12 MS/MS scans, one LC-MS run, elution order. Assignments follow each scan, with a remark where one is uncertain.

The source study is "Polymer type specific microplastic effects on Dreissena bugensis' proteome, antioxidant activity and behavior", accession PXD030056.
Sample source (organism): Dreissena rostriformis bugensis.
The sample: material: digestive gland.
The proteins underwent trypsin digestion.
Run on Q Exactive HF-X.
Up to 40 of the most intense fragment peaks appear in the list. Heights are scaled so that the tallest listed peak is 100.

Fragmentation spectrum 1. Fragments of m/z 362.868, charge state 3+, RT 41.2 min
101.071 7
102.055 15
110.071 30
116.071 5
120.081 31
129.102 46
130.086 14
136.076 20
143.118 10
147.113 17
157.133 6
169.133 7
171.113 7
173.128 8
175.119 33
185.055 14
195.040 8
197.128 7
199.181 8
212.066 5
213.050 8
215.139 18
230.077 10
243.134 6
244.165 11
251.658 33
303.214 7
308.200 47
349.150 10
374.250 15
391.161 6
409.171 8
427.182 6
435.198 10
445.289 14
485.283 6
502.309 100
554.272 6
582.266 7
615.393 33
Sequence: DNEIIGAAKR (secure)
Mods: none
Formula: C45H79N15O16
Intensity explained: 56%
Measured neutral mass: 1085.582 Da
Stretches of unproven order: D1-N2, E3-I4
Peak annotations: 102.06 imm E | 143.12 int(IG-CO) | 171.11 int(IG) | 175.12 y1+ | 212.07 b2-H2O+ | 213.05 b2-NH3+ | 215.14 int(EI-CO) | 230.08 b2+ | 243.13 int(EI) | 251.66 y5++ | 303.21 y2+ | 308.20 y6++ | 374.25 y3+ | 445.29 y4+ | 485.28 y5-NH3+ | 502.31 y5+ | 615.39 y6+

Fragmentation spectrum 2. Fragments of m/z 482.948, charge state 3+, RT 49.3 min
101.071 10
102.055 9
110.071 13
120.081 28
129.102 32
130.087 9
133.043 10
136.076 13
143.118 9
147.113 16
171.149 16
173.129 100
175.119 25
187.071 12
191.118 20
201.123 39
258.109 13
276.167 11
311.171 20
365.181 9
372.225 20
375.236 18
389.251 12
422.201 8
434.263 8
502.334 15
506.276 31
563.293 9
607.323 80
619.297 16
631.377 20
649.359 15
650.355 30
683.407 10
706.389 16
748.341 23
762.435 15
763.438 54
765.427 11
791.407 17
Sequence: QVVKDPPPTLPAGK (uncertain)
Measured neutral mass: 1445.822 Da
Peak annotations: 101.07 a1+ | 129.10 y1-H2O+ | 130.09 y1-NH3+ | 147.11 y1+ | 372.23 y4+ | 649.36 b6-H2O+ | 650.36 b6-NH3+ | 683.41 y7+ | 763.44 y8-NH3+

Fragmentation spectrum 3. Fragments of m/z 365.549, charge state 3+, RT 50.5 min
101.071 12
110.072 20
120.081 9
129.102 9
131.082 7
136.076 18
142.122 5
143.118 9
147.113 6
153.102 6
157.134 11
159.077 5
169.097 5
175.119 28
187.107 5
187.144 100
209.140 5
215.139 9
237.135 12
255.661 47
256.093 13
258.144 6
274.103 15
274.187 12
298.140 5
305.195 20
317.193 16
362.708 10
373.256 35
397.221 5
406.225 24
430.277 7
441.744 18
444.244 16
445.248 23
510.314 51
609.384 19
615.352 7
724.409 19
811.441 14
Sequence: ALHETLIAAR (probable)
Mods: none
Formula: C48H83N15O14
Intensity explained: 12%
Measured neutral mass: 1093.625 Da
Stretches of unproven order: A1-L6
Peak annotations: 110.07 imm H | 157.13 a2+ | 175.12 y1+ | 317.19 y3+ | 430.28 y4+
Likely co-fragmented peptide: TLASDVHVVR/3 at m/z 366.21, with 215.14 b2+ | 274.19 y2+ | 373.26 y3+ | 510.31 y4+ | 609.38 y5+ | 724.41 y6+ | 811.44 y7+

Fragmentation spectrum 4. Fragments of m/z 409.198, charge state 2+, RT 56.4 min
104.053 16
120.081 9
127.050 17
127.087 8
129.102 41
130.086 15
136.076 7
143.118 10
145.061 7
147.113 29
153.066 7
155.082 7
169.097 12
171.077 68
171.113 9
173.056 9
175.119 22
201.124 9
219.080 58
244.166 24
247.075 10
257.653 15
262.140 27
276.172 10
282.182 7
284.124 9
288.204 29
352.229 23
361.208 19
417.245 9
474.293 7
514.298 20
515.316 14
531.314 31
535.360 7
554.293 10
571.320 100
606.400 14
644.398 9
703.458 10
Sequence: DMGPELR (secure)
Mods: none
Formula: C33H56N10O12S
Intensity explained: 39%
Measured neutral mass: 816.381 Da
Stretches of unproven order: D1-M2
Peak annotations: 104.05 imm M | 175.12 y1+ | 219.08 a2+ | 247.08 b2+ | 257.65 y4++ | 284.12 int(GPE) | 288.20 y2+ | 417.25 y3+ | 514.30 y4+ | 554.29 y5-NH3+ | 571.32 y5+

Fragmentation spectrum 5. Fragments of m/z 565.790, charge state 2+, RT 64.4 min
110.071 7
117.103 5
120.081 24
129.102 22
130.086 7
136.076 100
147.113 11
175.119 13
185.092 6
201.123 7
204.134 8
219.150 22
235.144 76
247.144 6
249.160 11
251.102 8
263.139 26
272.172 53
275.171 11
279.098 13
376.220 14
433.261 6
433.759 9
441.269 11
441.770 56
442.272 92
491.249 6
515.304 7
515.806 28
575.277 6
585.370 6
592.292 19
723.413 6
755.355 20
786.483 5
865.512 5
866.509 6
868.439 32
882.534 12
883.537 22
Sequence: YVLYTDTAGK (secure)
Mods: none
Formula: C52H79N11O17
Intensity explained: 44%
Measured neutral mass: 1129.565 Da
Stretches of unproven order: Y1-V2
Peak annotations: 129.10 y1-H2O+ | 130.09 y1-NH3+ | 136.08 imm Y | 147.11 y1+ | 204.13 y2+ | 235.14 a2+ | 263.14 b2+ | 275.17 y3+ | 376.22 b3+ | 491.25 y5+ | 592.29 y6+ | 755.36 b6+ | 868.44 y8+

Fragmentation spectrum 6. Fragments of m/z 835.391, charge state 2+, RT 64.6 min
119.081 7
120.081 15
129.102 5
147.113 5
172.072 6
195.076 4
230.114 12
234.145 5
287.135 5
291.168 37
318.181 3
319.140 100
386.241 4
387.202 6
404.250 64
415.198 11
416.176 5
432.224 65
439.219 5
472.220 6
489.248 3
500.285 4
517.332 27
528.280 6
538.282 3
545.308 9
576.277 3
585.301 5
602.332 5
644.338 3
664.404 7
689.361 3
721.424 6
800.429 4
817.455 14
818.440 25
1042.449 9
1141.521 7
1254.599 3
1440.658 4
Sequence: TQGEIVSC[+57.0215]QEVYEK (probable)
Mods: carbamidomethylation on C8
Formula: C70H112N18O27S
Intensity explained: 12%
Measured neutral mass: 1668.767 Da
Stretches of unproven order: T1-Q2, S7-E10, Y12-E13
Peak annotations: 129.10 y1-H2O+ | 147.11 y1+ | 230.11 b2+ | 287.14 b3+ | 416.18 b4+ | 439.22 y3+ | 538.28 y4+ | 1042.45 y8+ | 1141.52 y9+ | 1254.60 y10+ | 1440.66 y12+

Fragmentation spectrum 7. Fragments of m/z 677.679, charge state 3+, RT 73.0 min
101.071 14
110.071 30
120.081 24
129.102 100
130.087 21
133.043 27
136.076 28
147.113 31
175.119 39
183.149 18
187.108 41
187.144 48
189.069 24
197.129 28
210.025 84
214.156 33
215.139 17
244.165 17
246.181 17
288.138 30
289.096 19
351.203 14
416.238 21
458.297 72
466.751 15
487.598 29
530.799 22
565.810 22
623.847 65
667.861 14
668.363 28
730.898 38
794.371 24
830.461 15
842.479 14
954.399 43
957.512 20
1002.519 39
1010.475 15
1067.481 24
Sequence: EIC[+57.0215]QVQEADKADVDLAVK (uncertain)
Measured neutral mass: 2030.015 Da
Peak annotations: 101.07 imm Q | 129.10 y1-H2O+ | 130.09 y1-NH3+ | 133.04 imm C(cam) | 147.11 y1+ | 215.14 a2+ | 246.18 y2+ | 830.46 y8+

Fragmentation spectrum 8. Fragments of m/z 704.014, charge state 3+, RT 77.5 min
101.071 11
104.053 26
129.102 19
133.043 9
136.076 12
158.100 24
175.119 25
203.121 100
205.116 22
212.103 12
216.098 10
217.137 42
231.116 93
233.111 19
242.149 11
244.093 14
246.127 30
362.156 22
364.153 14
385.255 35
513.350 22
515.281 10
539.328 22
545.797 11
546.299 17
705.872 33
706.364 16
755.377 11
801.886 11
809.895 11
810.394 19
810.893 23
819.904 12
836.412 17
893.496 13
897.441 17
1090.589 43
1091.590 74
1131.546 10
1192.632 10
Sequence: MVMIQDSNTP[+15.9949]TAYEKPLR (probable)
Mods: oxidation on P10
Formula: C90H148N24O30S2
Intensity explained: 51%
Measured neutral mass: 2109.020 Da
Stretches of unproven order: M1-V2, I4-T9, P10-E14, P16-L17
Peak annotations: 101.07 imm Q | 104.05 imm M | 136.08 imm Y | 175.12 y1+ | 203.12 a2+ | 216.10 int(NT) | 231.12 b2+ | 242.15 int(IQ) | 244.09 int(QD) | 362.16 b3+ | 385.26 y3+ | 513.35 y4+ | 545.80 y9++ | 809.90 y14-NH3++ | 810.39 y14-NH3++ M+1 | 810.89 y14-NH3++ M+2 | 1090.59 y9+

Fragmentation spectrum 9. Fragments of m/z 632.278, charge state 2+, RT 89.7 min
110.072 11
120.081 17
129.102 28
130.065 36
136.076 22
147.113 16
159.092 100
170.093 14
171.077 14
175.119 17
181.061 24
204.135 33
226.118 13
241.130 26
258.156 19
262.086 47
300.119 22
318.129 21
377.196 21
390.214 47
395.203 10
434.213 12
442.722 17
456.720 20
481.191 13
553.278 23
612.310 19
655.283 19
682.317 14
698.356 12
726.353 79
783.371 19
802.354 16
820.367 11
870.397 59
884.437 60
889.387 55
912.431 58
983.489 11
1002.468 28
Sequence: NM[+15.9949]ISFYDMAR (secure)
Mods: oxidation on M2
Formula: C54H82N14O17S2
Intensity explained: 22%
Measured neutral mass: 1262.541 Da
Stretches of unproven order: N1-M2, Y6-D7, M8-A9
Peak annotations: 120.08 imm F | 136.08 imm Y | 175.12 y1+ | 262.09 b2+ | 377.20 y3+ | 655.28 y5+ | 802.35 y6+ | 889.39 y7+ | 1002.47 y8+

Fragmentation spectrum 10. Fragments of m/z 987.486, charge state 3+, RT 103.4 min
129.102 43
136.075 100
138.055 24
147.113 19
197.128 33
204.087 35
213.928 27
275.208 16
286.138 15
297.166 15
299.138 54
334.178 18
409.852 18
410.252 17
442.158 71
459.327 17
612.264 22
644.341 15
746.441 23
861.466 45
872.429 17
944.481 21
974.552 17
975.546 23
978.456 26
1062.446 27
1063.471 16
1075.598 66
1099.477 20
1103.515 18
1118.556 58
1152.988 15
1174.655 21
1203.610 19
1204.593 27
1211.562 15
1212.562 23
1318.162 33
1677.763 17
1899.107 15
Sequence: YYDLGLPYRDATDDQVTIDSAEAIKK (probable)
Mods: none
Formula: C131H202N32O46
Intensity explained: 54%
Measured neutral mass: 2959.436 Da
Stretches of unproven order: Y1-D3, P7-Q15, S20-E22, A23-I24
Peak annotations: 129.10 y1-H2O+ | 136.08 imm Y | 147.11 y1+ | 275.21 y2+ | 286.14 int(DLG) | 299.14 a2+ | 442.16 b3+ | 459.33 y4+ | 612.26 b5+ | 746.44 y7+ | 861.47 y8+ | 974.55 y9+ | 1075.60 y10+ | 1118.56 y20++ | 1174.66 y11+ | 1203.61 y22++

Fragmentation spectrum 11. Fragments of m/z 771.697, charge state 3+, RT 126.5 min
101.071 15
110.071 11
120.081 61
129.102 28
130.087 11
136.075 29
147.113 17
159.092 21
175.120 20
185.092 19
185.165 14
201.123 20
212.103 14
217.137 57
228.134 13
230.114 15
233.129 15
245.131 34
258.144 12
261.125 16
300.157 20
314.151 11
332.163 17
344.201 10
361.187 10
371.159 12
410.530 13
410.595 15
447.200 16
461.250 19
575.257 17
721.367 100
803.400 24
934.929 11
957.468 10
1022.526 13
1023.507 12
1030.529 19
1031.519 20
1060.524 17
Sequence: MIVEMDDEVTQSTIPYWQK (probable)
Mods: none
Formula: C102H157N23O34S2
Intensity explained: 59%
Measured neutral mass: 2312.069 Da
Stretches of unproven order: M1-I2, E4-Q11, S12-I14, P15-Y16, W17-Q18
Peak annotations: 101.07 imm Q | 129.10 y1-H2O+ | 130.09 y1-NH3+ | 136.08 imm Y | 147.11 y1+ | 159.09 imm W | 201.12 int(VT) | 212.10 int(TQ-H2O) | 217.14 a2+ | 230.11 int(TQ) | 233.13 int(PY-CO) | 245.13 b2+ | 258.14 y2-NH3+ | 261.13 int(PY) | 344.20 b3+ | 361.19 y5++ | 447.20 int(PYW) | 461.25 y3+ | 575.26 int(PYWQ) | 721.37 y5+ | 1022.53 y8+

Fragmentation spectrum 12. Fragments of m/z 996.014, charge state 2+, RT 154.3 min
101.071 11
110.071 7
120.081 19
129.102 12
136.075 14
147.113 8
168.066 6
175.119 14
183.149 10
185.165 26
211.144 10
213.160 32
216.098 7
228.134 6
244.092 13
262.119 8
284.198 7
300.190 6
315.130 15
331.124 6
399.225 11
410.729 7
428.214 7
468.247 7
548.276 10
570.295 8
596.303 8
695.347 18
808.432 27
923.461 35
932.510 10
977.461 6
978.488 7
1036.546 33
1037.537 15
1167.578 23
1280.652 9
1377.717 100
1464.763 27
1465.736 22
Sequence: VLADQSPLMLDIFNTASR (secure)
Mods: none
Formula: C87H143N23O28S
Intensity explained: 79%
Measured neutral mass: 1990.013 Da
Stretches of unproven order: V1-L2, N14-S17
Peak annotations: 101.07 imm Q | 120.08 imm F | 175.12 y1+ | 183.15 int(PL-CO) | 185.17 a2+ | 211.14 int(PL) | 213.16 b2+ | 216.10 int(QS) | 244.09 int(DQ) | 262.12 int(FN) | 284.20 b3+ | 315.13 int(ADQ) | 331.12 int(DQS) | 399.23 b4+ | 428.21 int(LADQ) | 548.28 y5+ | 570.30 int(PLMLD) | 596.30 b6-H2O+ | 695.35 y6+ | 808.43 y7+ | 923.46 y8+ | 1036.55 y9+ | 1167.58 y10+ | 1280.65 y11+ | 1377.72 y12+ | 1464.76 y13+